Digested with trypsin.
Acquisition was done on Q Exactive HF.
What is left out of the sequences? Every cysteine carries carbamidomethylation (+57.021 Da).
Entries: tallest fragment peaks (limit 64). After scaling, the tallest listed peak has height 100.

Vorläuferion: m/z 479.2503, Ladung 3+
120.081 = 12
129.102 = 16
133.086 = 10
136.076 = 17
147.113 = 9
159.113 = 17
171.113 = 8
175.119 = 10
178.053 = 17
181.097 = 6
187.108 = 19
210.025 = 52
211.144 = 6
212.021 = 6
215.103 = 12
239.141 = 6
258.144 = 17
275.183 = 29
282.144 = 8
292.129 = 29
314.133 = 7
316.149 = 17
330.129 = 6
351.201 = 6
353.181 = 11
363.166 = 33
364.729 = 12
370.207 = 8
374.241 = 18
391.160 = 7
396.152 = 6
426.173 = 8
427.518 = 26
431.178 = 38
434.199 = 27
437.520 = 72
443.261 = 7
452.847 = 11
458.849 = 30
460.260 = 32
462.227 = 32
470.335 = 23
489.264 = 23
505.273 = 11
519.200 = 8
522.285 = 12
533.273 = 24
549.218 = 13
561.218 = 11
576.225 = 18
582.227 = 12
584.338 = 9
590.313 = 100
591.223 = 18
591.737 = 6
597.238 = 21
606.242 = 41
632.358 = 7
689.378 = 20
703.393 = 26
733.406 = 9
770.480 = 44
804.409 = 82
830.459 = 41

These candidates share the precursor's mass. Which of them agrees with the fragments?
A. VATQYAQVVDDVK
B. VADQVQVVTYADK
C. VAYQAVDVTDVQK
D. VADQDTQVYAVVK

Option: C; peptide: VAYQAVDVTDVQK. Ion types: b and y; matched: 2 for A, 2 for B, 9 for C and 2 for D.

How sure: 0.99
Interpreted peaks: y1 = 147.113, y3 = 374.241, y4 = 489.264, y5 = 590.313, y6 = 689.378, y7 = 804.409, b2 = 171.113, b4 = 462.227, b5 = 533.273, y1-H2O = 129.102, y2-NH3 = 258.144, a5 = 505.273, int DVT = 316.149, int AYQ = 363.166, int DVTD = 431.178, int AYQA = 434.199, immonium Y = 136.076